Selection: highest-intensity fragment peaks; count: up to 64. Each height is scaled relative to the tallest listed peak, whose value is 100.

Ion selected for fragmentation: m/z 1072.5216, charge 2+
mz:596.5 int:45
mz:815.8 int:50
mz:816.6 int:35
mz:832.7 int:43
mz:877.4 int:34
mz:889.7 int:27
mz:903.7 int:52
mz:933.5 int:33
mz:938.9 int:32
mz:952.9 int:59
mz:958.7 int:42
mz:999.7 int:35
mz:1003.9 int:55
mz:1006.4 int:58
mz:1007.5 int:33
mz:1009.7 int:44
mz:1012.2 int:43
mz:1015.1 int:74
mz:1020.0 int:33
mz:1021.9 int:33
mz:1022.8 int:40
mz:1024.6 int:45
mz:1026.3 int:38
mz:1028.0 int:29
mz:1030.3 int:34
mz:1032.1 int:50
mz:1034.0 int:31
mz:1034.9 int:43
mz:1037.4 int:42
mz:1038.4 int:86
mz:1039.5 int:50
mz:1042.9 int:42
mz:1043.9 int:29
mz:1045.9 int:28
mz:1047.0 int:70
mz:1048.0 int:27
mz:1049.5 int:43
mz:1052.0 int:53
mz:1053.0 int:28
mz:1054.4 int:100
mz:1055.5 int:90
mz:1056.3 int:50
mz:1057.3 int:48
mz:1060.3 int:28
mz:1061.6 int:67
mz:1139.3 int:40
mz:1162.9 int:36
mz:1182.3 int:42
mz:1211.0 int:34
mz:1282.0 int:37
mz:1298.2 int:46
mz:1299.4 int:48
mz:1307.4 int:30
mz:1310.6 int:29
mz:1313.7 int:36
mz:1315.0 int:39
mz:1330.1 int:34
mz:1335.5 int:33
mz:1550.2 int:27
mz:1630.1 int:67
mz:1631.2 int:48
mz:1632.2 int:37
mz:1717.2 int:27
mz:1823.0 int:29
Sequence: VQEASPLEEEEASELQSLR (prob. 90%)
Mods: none
Chemical formula: C89H146N24O37
Monoisotopic mass: 2143.0281 Da
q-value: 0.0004
Neutral mass: 2143.029 Da
Order not shown by the fragments: V1-A4, P6-E11, S13-R19
Annotation: 815.8 (y14++), 832.7 (y7+), 903.7 (y8+), 1630.1 (y14+), 1631.2 (y14+ isotope), 1717.2 (y15+)

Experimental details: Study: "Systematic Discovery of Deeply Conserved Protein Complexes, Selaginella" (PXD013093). The origin of the sample is Selaginella moellendorffii. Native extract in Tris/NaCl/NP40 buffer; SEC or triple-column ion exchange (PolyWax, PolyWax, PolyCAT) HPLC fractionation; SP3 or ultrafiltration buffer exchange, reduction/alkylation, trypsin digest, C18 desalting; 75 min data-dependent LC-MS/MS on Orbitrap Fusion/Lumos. Conditions of this sample: run type: fraction series; material: green tissue; extract: native protein extract, size exclusion chromatography; fraction: SEC fraction 05. Proteins were cut into peptides with trypsin. Instrument | Orbitrap Fusion Lumos. Fragment m/z values are accurate only to about 0.5.